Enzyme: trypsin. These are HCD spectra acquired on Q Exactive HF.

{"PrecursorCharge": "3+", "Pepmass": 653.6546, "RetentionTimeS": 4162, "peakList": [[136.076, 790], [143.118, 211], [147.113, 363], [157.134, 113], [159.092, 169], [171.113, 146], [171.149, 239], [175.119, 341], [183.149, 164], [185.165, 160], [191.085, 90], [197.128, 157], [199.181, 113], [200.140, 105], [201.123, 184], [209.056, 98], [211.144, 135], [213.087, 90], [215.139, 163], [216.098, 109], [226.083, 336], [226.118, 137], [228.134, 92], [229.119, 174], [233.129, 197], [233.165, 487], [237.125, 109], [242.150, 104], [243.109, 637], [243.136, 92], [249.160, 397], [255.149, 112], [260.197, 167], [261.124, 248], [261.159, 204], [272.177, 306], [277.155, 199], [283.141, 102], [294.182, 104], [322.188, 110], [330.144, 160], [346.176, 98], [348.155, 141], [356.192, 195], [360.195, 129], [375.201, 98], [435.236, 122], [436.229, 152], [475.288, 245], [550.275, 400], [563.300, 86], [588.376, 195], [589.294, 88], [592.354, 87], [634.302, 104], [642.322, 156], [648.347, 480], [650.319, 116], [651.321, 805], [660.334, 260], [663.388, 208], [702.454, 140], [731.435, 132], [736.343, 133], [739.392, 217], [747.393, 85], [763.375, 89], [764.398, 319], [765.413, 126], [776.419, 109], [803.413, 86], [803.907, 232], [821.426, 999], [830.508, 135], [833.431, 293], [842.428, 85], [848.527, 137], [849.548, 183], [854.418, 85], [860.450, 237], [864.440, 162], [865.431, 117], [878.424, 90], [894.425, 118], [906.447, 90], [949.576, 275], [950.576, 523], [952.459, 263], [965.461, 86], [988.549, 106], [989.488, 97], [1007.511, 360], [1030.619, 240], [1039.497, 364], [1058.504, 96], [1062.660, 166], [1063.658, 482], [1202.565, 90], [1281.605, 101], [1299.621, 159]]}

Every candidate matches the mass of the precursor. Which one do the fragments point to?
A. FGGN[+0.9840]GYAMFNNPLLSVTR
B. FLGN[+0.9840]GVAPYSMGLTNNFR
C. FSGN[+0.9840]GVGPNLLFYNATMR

FLGN[+0.9840]GVAPYSMGLTNNFR, choice B. Matches among the b and y ions: 2 for A, 16 for B and 2 for C.

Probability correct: 95%
Annotated peaks:
136.08,immonium Y
175.12,y1
228.13,int. GVA
233.17,a2
261.16,b2
322.19,y2
330.14,int. PYS-H2O
348.16,int. PYS
436.23,y3
550.28,y4
589.29,b6
634.30,y5-NH3
642.32,b7-H2O
650.32,y11++
651.32,y5
660.33,b7
764.40,y6
803.41,y7-H2O
821.43,y7
906.45,y17++
952.46,y8
1039.50,y9
1202.57,y10
1281.61,y11-H2O
1299.62,y11